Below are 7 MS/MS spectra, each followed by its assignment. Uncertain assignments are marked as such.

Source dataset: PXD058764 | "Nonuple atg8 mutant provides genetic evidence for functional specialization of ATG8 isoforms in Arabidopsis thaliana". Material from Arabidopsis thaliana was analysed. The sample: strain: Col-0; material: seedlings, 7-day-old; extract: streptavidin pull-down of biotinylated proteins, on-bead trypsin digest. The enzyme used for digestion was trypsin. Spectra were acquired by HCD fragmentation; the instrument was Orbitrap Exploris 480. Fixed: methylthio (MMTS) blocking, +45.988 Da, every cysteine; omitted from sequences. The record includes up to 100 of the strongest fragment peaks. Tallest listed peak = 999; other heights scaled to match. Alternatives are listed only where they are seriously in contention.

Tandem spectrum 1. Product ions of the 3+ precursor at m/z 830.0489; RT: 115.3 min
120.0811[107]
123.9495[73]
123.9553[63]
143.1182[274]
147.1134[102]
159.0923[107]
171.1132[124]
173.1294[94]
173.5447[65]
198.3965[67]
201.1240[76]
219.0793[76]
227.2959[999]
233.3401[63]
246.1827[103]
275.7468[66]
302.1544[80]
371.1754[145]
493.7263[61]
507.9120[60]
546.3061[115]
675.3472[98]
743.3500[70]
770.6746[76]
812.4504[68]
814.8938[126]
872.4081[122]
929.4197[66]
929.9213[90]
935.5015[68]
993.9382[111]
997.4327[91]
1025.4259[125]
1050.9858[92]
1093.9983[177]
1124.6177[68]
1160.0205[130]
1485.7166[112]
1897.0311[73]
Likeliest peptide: GLMSIEDDAAPTQSDFIENWVK + a sodium ion in place of a proton (+21.982 Da) (site open)
Posterior probability: 0.40
Interpreted peaks: y1 (147.1134), y2 (246.1827), y4 (546.3061), y5 (675.3472), y7 (935.5015), y12^2 (743.3500), y16^2 (929.4197), y17^2 (993.9382), y19^2 (1093.9983), b2 (171.1132), b3 (302.1544), b4-H2O (371.1754), a2 (143.1182), F immonium (120.0811), W immonium (159.0923), y16^2 M+1 (929.9213)

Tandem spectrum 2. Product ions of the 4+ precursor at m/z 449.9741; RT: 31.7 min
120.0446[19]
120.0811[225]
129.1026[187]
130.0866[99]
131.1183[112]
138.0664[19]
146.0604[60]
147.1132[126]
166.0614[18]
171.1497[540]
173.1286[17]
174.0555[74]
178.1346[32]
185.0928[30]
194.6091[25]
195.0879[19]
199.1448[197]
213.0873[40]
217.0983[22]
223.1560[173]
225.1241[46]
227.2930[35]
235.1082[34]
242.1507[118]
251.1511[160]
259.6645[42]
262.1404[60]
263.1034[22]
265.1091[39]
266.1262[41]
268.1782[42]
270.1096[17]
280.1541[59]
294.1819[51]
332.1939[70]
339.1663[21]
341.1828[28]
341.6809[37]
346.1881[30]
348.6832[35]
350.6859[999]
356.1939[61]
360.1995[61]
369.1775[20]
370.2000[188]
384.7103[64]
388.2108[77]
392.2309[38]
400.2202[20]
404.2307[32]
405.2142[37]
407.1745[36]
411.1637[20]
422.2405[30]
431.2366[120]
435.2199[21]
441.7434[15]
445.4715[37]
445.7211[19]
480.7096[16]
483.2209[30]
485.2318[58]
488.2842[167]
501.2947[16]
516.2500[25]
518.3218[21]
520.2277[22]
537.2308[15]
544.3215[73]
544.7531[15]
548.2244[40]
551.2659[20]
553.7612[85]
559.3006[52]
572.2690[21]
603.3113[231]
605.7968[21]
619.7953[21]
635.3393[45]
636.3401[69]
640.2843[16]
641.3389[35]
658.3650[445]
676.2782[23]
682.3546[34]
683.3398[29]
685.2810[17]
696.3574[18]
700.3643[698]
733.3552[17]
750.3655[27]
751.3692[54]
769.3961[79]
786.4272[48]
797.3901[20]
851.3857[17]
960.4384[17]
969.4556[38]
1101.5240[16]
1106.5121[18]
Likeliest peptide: HIHIW[Trp->Kynurenin]HGSEHHQFK
Posterior probability: 0.90
Interpreted peaks: y1 (147.1132), y2 (294.1819), y3 (422.2405), y4 (559.3006), y4^2 (280.1541), y5 (696.3574), y5^2 (348.6832), y8 (969.4556), y8^2 (485.2318), y9 (1106.5121), y9^2 (553.7612), y12^3 (516.2500), b2 (251.1511), b3 (388.2108), b3^2 (194.6091), b4 (501.2947), b5^2 (346.1881), b9 (1101.5240), b9^2 (551.2659), b10^2 (619.7953), y1-H2O (129.1026), y1-NH3 (130.0866), y3-H2O (404.2307), y3-NH3 (405.2142), y9-H2O^2 (544.7531), y10-NH3^2 (640.2843), b3-H2O (370.2000), a2 (223.1560), precursor-H2O^4 (445.4715), precursor-NH3^4 (445.7211), int(HGSE) (411.1637), F immonium (120.0811)

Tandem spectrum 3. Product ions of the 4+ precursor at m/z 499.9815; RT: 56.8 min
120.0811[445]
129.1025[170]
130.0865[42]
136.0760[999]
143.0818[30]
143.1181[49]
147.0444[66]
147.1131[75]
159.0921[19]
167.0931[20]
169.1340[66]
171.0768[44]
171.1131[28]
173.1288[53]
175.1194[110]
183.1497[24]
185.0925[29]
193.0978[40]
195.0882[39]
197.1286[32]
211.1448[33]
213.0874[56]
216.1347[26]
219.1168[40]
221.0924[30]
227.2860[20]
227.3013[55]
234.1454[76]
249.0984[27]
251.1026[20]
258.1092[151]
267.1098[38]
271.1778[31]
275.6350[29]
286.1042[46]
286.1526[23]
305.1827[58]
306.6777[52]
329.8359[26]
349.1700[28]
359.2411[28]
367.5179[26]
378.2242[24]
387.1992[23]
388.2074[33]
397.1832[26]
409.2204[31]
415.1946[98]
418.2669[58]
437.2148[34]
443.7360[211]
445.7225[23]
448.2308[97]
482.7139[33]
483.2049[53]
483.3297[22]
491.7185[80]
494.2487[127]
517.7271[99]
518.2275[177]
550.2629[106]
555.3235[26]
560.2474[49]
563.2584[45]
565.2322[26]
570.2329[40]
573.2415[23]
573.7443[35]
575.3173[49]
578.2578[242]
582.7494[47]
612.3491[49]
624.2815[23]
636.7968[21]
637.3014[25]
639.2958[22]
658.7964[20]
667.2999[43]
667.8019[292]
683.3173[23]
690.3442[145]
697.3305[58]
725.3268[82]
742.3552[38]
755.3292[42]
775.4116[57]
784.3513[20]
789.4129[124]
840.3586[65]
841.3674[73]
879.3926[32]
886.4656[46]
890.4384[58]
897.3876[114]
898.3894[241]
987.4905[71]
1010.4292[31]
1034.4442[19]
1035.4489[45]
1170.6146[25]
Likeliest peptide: not identified

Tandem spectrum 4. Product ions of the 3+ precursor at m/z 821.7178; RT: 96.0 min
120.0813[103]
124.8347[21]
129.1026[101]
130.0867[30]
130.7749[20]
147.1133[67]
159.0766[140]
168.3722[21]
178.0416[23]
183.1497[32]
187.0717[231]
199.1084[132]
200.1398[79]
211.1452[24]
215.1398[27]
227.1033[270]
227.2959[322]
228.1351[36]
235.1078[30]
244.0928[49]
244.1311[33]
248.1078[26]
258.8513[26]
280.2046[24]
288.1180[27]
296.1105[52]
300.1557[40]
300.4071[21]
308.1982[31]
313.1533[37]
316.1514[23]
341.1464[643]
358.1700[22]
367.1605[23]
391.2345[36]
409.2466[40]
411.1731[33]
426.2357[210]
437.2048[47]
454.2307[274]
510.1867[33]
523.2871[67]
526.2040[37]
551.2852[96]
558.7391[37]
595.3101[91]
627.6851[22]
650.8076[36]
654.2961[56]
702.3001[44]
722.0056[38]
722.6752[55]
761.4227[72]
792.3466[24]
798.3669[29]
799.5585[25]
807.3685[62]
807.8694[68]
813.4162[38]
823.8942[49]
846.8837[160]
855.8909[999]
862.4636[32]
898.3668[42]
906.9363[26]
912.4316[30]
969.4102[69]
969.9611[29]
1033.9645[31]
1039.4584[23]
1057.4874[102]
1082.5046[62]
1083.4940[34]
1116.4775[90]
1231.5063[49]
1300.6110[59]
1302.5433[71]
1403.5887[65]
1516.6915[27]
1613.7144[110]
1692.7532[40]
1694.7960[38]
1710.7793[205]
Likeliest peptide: unassigned

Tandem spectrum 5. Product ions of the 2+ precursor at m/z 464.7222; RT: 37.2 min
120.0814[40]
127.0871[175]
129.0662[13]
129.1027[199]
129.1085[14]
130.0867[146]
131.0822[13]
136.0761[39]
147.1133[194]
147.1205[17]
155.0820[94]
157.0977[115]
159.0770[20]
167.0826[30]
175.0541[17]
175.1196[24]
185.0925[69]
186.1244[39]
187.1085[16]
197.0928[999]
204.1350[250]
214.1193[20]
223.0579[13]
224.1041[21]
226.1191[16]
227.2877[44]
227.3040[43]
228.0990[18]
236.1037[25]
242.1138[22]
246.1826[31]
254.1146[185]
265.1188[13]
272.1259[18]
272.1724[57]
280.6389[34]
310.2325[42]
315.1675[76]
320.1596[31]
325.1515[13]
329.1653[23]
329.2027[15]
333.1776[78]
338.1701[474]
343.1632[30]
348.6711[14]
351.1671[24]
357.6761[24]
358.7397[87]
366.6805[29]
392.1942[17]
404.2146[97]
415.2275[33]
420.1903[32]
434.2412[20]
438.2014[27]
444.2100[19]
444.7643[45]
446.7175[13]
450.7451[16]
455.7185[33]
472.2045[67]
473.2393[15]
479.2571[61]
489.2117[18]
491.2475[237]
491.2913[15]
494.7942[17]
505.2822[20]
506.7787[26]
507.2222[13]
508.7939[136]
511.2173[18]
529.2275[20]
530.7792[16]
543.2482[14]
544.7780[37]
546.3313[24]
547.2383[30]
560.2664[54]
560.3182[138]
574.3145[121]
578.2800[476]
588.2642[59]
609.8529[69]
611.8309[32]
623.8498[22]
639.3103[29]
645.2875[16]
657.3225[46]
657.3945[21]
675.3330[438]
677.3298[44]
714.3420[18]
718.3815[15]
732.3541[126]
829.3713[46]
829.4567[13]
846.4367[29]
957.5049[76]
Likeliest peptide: VD[Dehydrated]GPSSAEGK
Posterior probability: 0.90
Interpreted peaks: y1 (147.1133), y2 (204.1350), y3 (333.1776), y4 (404.2146), y5 (491.2475), y6 (578.2800), y7 (675.3330), y7^2 (338.1701), y8 (732.3541), y8^2 (366.6805), y9 (829.3713), b2 (197.0928), b3 (254.1146), b4 (351.1671), b5 (438.2014), y1-H2O (129.1027), y1-NH3 (130.0867), y2-H2O (186.1244), y2-NH3 (187.1085), y3-H2O (315.1675), y5-H2O (473.2393), y6-H2O (560.2664), y6-H2O^2 (280.6389), y7-H2O (657.3225), y7-H2O^2 (329.1653), y8-H2O (714.3420), y8-H2O^2 (357.6761), b3-H2O (236.1037), b5-H2O (420.1903), b6-H2O (507.2222), a3 (226.1191), precursor-H2O^2 (455.7185), int(GP-CO) (127.0871), int(SA-CO) (131.0822), int(GP) (155.0820), int(PS-CO) (157.0977), int(SA) (159.0770), int(PS-H2O) (167.0826), int(PS) (185.0925), int(GPS-H2O) (224.1041), int(GPS) (242.1138), int(PSS) (272.1259), int(PSSA) (343.1632), int(PSSAE) (472.2045), int(PSSAEG) (529.2275)

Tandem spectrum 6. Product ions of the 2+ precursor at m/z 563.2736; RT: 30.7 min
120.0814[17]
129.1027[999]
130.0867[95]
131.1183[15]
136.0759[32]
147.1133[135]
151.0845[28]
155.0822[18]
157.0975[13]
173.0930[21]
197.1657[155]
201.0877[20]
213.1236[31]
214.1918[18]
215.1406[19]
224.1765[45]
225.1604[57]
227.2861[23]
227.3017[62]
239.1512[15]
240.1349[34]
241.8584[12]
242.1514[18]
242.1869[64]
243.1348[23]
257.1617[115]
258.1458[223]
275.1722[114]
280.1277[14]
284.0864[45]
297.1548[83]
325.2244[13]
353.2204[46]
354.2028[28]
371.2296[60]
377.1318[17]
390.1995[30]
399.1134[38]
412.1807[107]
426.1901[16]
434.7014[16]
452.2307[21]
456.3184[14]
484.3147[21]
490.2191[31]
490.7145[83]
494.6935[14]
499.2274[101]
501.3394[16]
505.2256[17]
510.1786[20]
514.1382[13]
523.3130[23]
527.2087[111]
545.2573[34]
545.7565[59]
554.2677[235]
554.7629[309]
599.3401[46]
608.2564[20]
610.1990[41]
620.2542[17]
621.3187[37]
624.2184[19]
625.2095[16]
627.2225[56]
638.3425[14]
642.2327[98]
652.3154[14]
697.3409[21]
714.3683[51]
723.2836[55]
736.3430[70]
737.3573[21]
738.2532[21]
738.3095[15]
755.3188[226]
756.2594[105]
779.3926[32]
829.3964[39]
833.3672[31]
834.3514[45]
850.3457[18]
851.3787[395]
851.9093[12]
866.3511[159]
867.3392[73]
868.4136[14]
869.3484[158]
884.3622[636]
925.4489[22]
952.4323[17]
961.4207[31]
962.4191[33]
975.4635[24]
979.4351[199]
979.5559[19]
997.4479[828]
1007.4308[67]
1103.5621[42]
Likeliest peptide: KLEIDDDQK + a sodium ion in place of a proton (+21.982 Da) (site open)
Posterior probability: 0.90
Interpreted peaks: y1 (147.1133), y2 (275.1722), y3 (412.1807), y4 (527.2087), y5 (642.2327), y6 (755.3188), y7 (884.3622), y8 (997.4479), y8^2 (499.2274), b2 (242.1869), b3 (371.2296), b4 (484.3147), b5 (599.3401), b6 (714.3683), b7 (851.3787), b7^2 (426.1901), b8 (979.4351), b8^2 (490.2191), y1-H2O (129.1027), y1-NH3 (130.0867), y2-H2O (257.1617), y2-NH3 (258.1458), y4-NH3 (510.1786), y5-H2O (624.2184), y5-NH3 (625.2095), y7-H2O (866.3511), y7-NH3 (867.3392), y8-NH3^2 (490.7145), b2-H2O (224.1765), b2-NH3 (225.1604), b3-H2O (353.2204), b3-NH3 (354.2028), b6-NH3 (697.3409), b7-H2O (833.3672), b7-NH3 (834.3514), b8-H2O (961.4207), a2 (214.1918), a4 (456.3184), precursor-H2O^2 (554.2677), precursor-NH3^2 (554.7629), int(LE-CO) (215.1406), int(LE) (243.1348), b8-H2O M+1 (962.4191)

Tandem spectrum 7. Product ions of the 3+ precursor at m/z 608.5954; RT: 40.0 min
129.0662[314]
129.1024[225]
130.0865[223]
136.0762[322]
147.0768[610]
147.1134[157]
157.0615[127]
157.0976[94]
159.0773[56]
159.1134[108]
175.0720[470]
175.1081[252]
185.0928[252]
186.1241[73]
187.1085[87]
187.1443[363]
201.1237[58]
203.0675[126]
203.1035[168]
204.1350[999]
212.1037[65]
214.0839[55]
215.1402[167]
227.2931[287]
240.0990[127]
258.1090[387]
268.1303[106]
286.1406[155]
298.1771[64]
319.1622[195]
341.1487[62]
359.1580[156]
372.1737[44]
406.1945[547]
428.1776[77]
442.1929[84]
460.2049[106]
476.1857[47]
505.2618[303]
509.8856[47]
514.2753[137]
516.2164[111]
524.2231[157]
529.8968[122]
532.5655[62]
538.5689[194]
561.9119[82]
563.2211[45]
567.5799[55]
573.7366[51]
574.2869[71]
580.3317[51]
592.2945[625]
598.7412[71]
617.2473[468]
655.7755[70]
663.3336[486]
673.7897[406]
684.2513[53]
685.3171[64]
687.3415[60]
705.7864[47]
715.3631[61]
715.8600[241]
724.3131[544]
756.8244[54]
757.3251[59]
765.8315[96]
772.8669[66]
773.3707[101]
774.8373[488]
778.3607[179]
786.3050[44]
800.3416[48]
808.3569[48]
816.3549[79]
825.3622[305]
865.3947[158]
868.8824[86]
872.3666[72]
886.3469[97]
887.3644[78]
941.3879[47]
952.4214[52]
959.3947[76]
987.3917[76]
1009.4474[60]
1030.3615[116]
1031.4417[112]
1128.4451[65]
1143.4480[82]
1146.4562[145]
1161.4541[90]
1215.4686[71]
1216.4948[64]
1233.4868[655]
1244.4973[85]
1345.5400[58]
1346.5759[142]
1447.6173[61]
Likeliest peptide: SSTTTISDGSSDASVSDGK + a sodium ion in place of a proton (+21.982 Da) (site open)
Posterior probability: 0.90
Interpreted peaks: y1 (147.1134), y2 (204.1350), y3 (319.1622), y4 (406.1945), y5 (505.2618), y6 (592.2945), y7 (663.3336), y8 (778.3607), y9 (865.3947), y10 (952.4214), y11 (1009.4474), y12 (1146.4562), y12^2 (573.7366), y13 (1233.4868), y13^2 (617.2473), y14 (1346.5759), y14^2 (673.7897), y15 (1447.6173), y15^2 (724.3131), y16^2 (774.8373), y17^2 (825.3622), y18^2 (868.8824), b2 (175.0720), b9 (872.3666), b10 (959.3947), b12 (1161.4541), y1-H2O (129.1024), y1-NH3 (130.0865), y2-H2O (186.1241), y2-NH3 (187.1085), y6-H2O (574.2869), y12-H2O (1128.4451), y13-H2O (1215.4686), y16-H2O^2 (765.8315), y17-H2O^2 (816.3549), b2-H2O (157.0615), b3-H2O (258.1090), b4-H2O (359.1580), b5-H2O (460.2049), b10-H2O (941.3879), b12-H2O (1143.4480), a2 (147.0768), int(AS) (159.0773), int(TT-CO) (175.1081), int(TT-H2O) (185.0928), int(TI-CO) (187.1443), int(IS) (201.1237), int(SD) (203.0675), int(TT) (203.1035), int(TI) (215.1402)